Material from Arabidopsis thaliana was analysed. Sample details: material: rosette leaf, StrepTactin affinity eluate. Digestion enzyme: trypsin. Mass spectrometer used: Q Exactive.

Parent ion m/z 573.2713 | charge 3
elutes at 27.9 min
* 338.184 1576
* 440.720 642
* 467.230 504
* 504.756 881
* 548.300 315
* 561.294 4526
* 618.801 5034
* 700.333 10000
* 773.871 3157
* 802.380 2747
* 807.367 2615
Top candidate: NGFYDLQAARDEYR
Confidence in the match: 99%
Modifications: none
Intensity explained: 91%
Peak assignments: y2+ = 338.18, y7++ = 440.72, y3+ = 467.23, y8++ = 504.76, y9++ = 561.29, y10++ = 618.80, y11++ = 700.33, y12++ = 773.87, y13++ = 802.38